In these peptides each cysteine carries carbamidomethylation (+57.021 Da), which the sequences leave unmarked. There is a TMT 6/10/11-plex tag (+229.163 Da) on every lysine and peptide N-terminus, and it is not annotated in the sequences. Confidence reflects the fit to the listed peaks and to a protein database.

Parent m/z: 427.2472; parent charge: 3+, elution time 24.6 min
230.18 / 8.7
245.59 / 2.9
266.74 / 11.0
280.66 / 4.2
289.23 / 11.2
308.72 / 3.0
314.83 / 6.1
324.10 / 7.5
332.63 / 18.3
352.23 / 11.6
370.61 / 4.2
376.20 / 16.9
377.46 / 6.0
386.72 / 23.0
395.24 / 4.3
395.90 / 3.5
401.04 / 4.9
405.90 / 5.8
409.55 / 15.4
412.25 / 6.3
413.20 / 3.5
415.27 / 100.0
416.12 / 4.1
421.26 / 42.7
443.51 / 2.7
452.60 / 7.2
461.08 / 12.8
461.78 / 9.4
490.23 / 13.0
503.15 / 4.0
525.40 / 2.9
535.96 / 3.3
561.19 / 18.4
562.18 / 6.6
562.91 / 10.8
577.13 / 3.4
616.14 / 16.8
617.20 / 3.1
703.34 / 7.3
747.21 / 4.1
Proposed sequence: DSAISSNK
Confidence in the match: 98%
Calculated mass: 1278.7185 Da; Error: +1.0 ppm; Bonds covered: 5 of 7; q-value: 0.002; Organism: Mus musculus; Precursor neutral mass: 1278.720 Da; Stretches of unproven order: D1-A3
Peak identities:
289.23: y3++
308.72: b4++
332.63: y4++
352.23: b5++
376.20: y1+
386.72: b6-H2O++
421.26: prec-H2O+++
490.23: y2+
503.15: b3+
616.14: b4+
617.20: b4+ iso1
703.34: b5+

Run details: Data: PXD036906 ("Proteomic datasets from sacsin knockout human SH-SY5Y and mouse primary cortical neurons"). Organism: Mus musculus. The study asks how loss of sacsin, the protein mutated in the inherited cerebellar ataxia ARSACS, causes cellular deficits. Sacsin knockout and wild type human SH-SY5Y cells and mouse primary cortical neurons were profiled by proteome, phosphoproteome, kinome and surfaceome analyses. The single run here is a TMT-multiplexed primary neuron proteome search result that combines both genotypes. Enzymatic digestion was performed using trypsin. Ion dissociation was performed by CID. Fragments were measured at unit resolution, so match them within 0.5 m/z.